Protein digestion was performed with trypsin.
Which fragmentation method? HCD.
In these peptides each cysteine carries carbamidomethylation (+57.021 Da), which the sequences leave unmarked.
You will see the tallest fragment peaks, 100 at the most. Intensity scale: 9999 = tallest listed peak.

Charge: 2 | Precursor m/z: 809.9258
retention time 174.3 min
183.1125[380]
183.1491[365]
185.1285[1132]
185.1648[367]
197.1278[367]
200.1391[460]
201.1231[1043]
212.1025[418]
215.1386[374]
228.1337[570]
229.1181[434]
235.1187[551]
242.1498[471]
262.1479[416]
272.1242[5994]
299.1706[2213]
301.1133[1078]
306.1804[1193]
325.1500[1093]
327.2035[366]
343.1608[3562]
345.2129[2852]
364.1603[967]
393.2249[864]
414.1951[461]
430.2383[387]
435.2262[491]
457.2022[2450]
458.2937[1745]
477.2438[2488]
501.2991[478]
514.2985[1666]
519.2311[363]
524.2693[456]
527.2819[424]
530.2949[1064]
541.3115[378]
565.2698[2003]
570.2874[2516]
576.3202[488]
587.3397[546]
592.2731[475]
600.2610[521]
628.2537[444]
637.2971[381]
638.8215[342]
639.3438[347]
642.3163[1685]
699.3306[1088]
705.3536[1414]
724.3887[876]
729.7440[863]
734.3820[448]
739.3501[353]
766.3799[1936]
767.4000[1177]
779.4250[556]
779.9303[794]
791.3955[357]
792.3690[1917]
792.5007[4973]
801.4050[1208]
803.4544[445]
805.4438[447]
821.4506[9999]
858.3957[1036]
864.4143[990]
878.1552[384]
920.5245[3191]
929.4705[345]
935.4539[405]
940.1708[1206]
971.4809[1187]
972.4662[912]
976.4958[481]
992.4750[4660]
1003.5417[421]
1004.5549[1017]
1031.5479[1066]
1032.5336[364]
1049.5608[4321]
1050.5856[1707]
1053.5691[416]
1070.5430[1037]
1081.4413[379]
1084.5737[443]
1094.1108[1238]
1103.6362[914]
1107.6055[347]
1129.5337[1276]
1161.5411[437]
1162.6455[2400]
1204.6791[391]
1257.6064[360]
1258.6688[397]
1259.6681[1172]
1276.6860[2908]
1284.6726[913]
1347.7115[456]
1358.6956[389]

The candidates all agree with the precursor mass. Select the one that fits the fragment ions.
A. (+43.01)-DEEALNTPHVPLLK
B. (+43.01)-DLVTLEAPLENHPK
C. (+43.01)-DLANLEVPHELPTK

Choice C ((+43.01)-DLANLEVPHELPTK). Match counts for b and y ions: 0 for A, 2 for B and 13 for C.

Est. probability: 99%
Ion assignments: 345.2129 (y3) | 458.2937 (y4) | 587.3397 (y5) | 821.4506 (y7) | 920.5245 (y8) | 1049.5608 (y9) | 1162.6455 (y10) | 1276.6860 (y11) | 272.1242 (b2) | 343.1608 (b3) | 457.2022 (b4) | 570.2874 (b5) | 699.3306 (b6) | 327.2035 (y3-H2O) | 1031.5479 (y9-H2O) | 1032.5336 (y9-NH3) | 1258.6688 (y11-H2O) | 1259.6681 (y11-NH3) | 325.1500 (b3-H2O) | 1257.6064 (b11-NH3) | 801.4050 (precursor-NH3++) | 185.1285 (internal LA) | 197.1278 (internal VP) | 200.1391 (internal NL-CO) | 201.1231 (internal EV-CO) | 228.1337 (internal NL) | 229.1181 (internal EV) | 235.1187 (internal PH) | 299.1706 (internal LAN) | 364.1603 (internal PHE) | 477.2438 (internal PHEL)